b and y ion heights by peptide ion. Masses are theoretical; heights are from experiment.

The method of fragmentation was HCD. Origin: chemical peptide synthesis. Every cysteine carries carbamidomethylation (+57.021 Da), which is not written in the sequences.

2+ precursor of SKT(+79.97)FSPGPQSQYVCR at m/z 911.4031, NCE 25
[1425.66, 110] "y12"
[1278.59, 310] "y11"
[1191.56, 1000] "y10"
[1094.50, 80] "y9"
[1037.48, 100] "y8"
[725.34, 70] "y5"
[631.25, 380] "b5"
[597.28, 70] "y4"
[596.28, 180] "y10(2+)"
[434.22, 70] "y3"
[397.15, 60] "b3"
[335.15, 80] "y2"
[216.13, 390] "b2"
[175.12, 90] "y1"

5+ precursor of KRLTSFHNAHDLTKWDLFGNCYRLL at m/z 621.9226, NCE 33
[1055.57, 80] "b9"
[1042.51, 80] "y8"
[984.54, 40] "b8"
[976.00, 60] "b16(2+)"
[895.45, 540] "y7"
[870.49, 60] "b7"
[838.42, 270] "y6"
[825.45, 200] "b14(2+)"
[794.74, 70] "b20(3+)"
[761.40, 300] "b13(2+)"
[737.72, 30] "b18(3+)"
[733.44, 80] "b6"
[724.38, 750] "y5"
[710.88, 290] "b12(2+)"
[688.70, 260] "b17(3+)"
[684.34, 30] "y16(3+)"
[654.33, 560] "b11(2+)"
[651.00, 520] "b16(3+)"
[612.66, 130] "b15(3+)"
[600.32, 30] "y14(3+)"
[596.82, 270] "b10(2+)"
[578.30, 30] "y9(2+)"
[564.35, 1000] "y4"
[550.63, 60] "b14(3+)"
[528.29, 360] "b9(2+)"
[521.76, 30] "y8(2+)"
[507.94, 50] "b13(3+)"
[492.77, 300] "b8(2+)"
[474.25, 110] "b12(3+)"
[436.56, 470] "b11(3+)"
[435.75, 310] "b7(2+)"
[419.72, 40] "y6(2+)"
[401.29, 630] "y3"
[398.22, 90] "b10(3+)"
[367.22, 20] "b6(2+)"
[362.69, 240] "y5(2+)"
[352.53, 30] "b9(3+)"
[285.20, 20] "b2"
[282.68, 20] "y4(2+)"
[245.19, 120] "y2"
[167.12, 20] "b4(3+)"
[132.10, 370] "y1"

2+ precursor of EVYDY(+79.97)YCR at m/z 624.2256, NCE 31
[1118.40, 10] "y7"
[1019.33, 850] "y6"
[856.27, 1000] "y5"
[741.24, 540] "y4"
[510.17, 580] "y6(2+)"
[498.21, 250] "y3"
[428.64, 50] "y5(2+)"
[335.15, 150] "y2"
[229.12, 160] "b2"
[175.12, 120] "y1"

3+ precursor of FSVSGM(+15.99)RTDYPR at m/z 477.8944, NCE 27
[651.31, 10] "y5"
[642.80, 960] "y11(2+)"
[599.29, 1000] "y10(2+)"
[550.26, 380] "y4"
[549.75, 810] "y9(2+)"
[506.24, 180] "y8(2+)"
[478.23, 40] "b5"
[435.24, 200] "y3"
[272.17, 10] "y2"
[235.11, 210] "b2"
[175.12, 40] "y1"

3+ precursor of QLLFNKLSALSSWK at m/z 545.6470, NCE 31
[1019.59, 60] "y9"
[891.49, 420] "y8"
[778.41, 1000] "y7"
[753.94, 60] "y13(2+)"
[697.40, 620] "y12(2+)"
[691.38, 460] "y6"
[640.85, 750] "y11(2+)"
[620.34, 460] "y5"
[567.32, 450] "y10(2+)"
[510.30, 190] "y9(2+)"
[507.26, 490] "y4"
[420.22, 130] "y3"
[333.19, 170] "y2"
[242.15, 170] "b2"
[147.11, 390] "y1"

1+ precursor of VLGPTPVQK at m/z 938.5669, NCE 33
[839.50, 100] "y8"
[792.46, 60] "b8"
[726.41, 500] "y7"
[669.39, 150] "y6"
[664.40, 110] "b7"
[572.34, 30] "y5"
[565.33, 50] "b6"
[471.29, 1000] "y4"
[468.28, 50] "b5"
[374.24, 40] "y3"
[275.17, 150] "y2"
[270.18, 40] "b3"
[213.16, 20] "b2"